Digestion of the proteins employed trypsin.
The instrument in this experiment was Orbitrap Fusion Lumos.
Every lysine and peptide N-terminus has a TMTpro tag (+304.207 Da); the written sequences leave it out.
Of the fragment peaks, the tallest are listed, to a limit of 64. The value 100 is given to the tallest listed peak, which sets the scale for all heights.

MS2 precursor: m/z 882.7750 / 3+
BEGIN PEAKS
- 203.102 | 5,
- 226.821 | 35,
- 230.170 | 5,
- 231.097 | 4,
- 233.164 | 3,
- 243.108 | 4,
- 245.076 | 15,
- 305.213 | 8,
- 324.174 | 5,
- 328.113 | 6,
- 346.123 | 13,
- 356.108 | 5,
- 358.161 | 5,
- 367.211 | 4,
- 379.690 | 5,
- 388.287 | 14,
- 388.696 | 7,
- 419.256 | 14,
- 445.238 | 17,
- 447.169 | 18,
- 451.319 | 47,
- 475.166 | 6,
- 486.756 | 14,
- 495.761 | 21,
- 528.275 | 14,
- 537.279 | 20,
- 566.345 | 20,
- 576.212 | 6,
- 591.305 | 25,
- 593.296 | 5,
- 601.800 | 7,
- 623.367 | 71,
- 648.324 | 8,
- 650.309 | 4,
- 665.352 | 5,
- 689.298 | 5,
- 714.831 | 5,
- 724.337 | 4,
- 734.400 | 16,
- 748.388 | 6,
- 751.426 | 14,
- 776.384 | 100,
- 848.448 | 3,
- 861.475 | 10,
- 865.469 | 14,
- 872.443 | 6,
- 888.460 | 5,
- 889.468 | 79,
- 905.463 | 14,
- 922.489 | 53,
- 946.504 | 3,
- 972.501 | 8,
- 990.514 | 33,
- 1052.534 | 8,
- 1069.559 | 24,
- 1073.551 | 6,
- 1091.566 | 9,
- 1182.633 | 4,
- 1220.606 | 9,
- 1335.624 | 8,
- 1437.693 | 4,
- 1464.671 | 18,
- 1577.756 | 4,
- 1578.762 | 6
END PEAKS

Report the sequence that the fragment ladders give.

Precursor at m/z 882.7750 and 3+, hence neutral mass 2645.303 Da.

y ladder as read from the C-terminus, with water plus a proton (19.018) as the base:
y1 451.319: +432.301 = K(+304.21)
y2 566.345: +115.026 = D
y3 623.367: +57.022 = G
y4 751.426: +128.059 = Q
y5 865.469: +114.043 = N
y6 922.489: +57.020 = G
y7 1069.559: +147.070 = F
y8 1182.633: +113.074 = L/I
Spacing between the final y ion and MH+: 1463.68 = a gap, left open

The b ladder begins at 1.007 (a proton) and is read from the N-terminus:
b1 419.256: +418.249 = N with the terminal +304.21
b3 591.305: +172.049 = a mass that would fit D + G
b4 648.324: +57.019 = G
b5 776.384: +128.060 = Q
b6 889.468: +113.084 = L/I
b7 990.514: +101.046 = T
b8 1091.566: +101.052 = T
b9 1220.606: +129.040 = E
b10 1335.624: +115.018 = D
b11 1464.671: +129.047 = E
b12 1577.756: +113.085 = L/I

Combined: N[172.049 Da]GQLTTEDELFGNQGDK. These steps give only the mass of each gap. Read L as L or I.

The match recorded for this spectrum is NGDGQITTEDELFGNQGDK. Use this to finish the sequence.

Gap 172.049 -> GD (172.048)
Total: 2645.307 Da calculated, 2645.303 Da from the precursor.

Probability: 0.99
Interpreted peaks: {"int(TT)": 203.102, "int(TE)": 231.097, "int(NQ)": 243.108, "int(ED)": 245.076, "cleaved tag": 305.213, "int(TED-H2O)": 328.113, "int(TED)": 346.123, "int(DEL)": 358.161, "y4-H2O^2": 367.211, "b1": 419.256, "int(TTED)": 447.169, "y1": 451.319, "int(TEDE)": 475.166, "y2": 566.345, "b3": 591.305, "y3": 623.367, "b4": 648.324, "y4-NH3": 734.400, "a5": 748.388, "y4": 751.426, "b5": 776.384, "y5-NH3": 848.448, "a6": 861.475, "y5": 865.469, "b6-NH3": 872.443, "b6": 889.468, "y6-NH3": 905.463, "y6": 922.489, "b7-H2O": 972.501, "b7": 990.514, "y7-NH3": 1052.534, "y7": 1069.559, "b8-H2O": 1073.551, "b8": 1091.566, "y8": 1182.633, "b9": 1220.606, "b10": 1335.624, "b11": 1464.671, "b12": 1577.756, "b12 isotope": 1578.762}